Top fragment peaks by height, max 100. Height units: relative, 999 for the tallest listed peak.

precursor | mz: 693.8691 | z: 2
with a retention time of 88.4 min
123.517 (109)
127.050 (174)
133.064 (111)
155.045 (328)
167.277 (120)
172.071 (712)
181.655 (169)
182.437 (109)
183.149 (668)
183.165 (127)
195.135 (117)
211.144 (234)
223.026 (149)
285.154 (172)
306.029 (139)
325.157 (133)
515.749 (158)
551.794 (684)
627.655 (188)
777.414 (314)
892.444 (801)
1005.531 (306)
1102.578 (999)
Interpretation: GNLPIDGTMEIVK
Probability: 0.90
Modified residues: none
Chemical formula: C60H103N15O20S
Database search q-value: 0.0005
Order taken from the database: G1-N2, G7-K13
Peak labels:
777.414,y7
892.444,y8
1005.531,y9
1102.578,y10
551.794,y10^2+
172.071,b2
285.154,b3
155.045,b2-NH3
183.149,internal-LP-CO
211.144,internal-LP

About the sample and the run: The sample was taken from Arabidopsis thaliana. Experimental condition: material: leaf; extract: anti-GFP immunoprecipitate, on-bead tryptic digest. Proteins were cut into peptides with trypsin. The instrument used was LTQ Orbitrap.